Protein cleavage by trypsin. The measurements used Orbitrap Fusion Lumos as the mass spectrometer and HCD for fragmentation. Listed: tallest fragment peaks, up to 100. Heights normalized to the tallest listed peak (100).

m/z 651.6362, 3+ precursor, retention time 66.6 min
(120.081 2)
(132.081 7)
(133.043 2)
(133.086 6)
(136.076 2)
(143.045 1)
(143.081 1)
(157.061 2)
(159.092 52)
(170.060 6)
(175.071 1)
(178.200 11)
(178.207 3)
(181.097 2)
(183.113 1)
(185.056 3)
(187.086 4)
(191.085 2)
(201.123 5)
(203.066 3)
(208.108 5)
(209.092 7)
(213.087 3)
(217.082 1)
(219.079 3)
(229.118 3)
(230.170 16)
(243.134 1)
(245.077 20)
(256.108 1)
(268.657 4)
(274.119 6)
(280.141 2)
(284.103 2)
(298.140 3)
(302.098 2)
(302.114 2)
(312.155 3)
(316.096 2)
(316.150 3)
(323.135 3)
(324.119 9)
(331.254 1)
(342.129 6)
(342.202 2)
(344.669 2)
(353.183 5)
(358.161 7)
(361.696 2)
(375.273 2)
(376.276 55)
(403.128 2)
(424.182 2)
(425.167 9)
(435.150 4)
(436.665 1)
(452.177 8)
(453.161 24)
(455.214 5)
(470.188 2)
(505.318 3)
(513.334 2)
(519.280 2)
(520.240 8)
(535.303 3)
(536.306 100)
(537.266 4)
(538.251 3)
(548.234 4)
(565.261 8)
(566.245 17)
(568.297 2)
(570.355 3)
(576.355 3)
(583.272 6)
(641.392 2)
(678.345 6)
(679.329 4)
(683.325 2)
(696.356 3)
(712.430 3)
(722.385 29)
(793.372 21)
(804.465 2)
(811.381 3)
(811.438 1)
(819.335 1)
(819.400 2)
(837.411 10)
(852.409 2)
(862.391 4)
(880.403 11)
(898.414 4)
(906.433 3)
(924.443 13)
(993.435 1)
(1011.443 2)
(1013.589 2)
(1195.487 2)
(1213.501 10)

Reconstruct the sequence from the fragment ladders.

Precursor: m/z 651.6362; charge: 3+; neutral mass: 1951.887 Da.

Stepping through the y ions from the C-terminus, beginning from water plus a proton (19.018):
y1 376.276: +357.258 = K(+229.16)
y2 536.306: +160.030 = C(+57.02)
y3 722.385: +186.079 = W
y4 837.411: +115.026 = D
y5 924.443: +87.032 = S
Last y ion to whole peptide (MH+): 1028.45 = a stretch of undetermined residues

Reading from the N-terminal end, the b series starts at a proton (1.007):
b? 470.188: +469.181 = a stretch of undetermined residues
b? 583.272: +113.084 = L/I
b? 696.356: +113.084 = L/I
b? 811.381: +115.025 = D
b? 898.414: +87.033 = S

Joining the ladders at b 898.414 and y 924.443: 131.04 = M

So far the sequence reads (469.181 Da)LLDSMSDWC(+57.02)K(+229.16), with masses in place of the unread parts. L is written for L/I.

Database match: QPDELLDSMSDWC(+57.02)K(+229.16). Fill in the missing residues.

The gap of 469.181 is QPDE, calculated 469.181.
Total: 1951.886 Da calculated, 1951.887 Da from the precursor.

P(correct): 99%
Labelled peaks: 133.04 [imm. C(cam)], 159.09 [imm. W], 175.07 [internal DS-CO], 185.06 [internal DS-H2O], 191.09 [internal SM-CO], 201.12 [internal LD-CO], 203.07 [internal DS], 208.11 [b2-H2O], 209.09 [b2-NH3], 213.09 [internal PD], 217.08 [internal DE-CO], 219.08 [internal SM], 229.12 [internal LD], 230.17 [whole tag], 243.13 [internal EL], 245.08 [internal DE], 268.66 [y2^2+], 274.12 [internal DW-CO], 298.14 [internal LDS-H2O], 302.11 [internal DW], 316.15 [internal LDS], 323.14 [b3-H2O], 324.12 [b3-NH3], 342.13 [internal PDE], 342.20 [internal LLD], 353.18 [y3-NH3^2+], 358.16 [internal DEL], 361.70 [y3^2+], 376.28 [y1], 452.18 [b4-H2O], 453.16 [b4-NH3], 455.21 [internal PDEL], 470.19 [b4], 519.28 [y2-NH3], 536.31 [y2], 565.26 [b5-H2O], 566.25 [b5-NH3], 568.30 [internal PDELL], 583.27 [b5], 678.35 [b6-H2O], 679.33 [b6-NH3], 683.33 [internal PDELLD], 696.36 [b6], 722.39 [y3], 793.37 [b7-H2O], 811.38 [b7], 819.40 [y4-H2O], 837.41 [y4], 880.40 [b8-H2O], 898.41 [b8], 906.43 [y5-H2O], 924.44 [y5], 1011.44 [b9-H2O], 1213.50 [b11-H2O]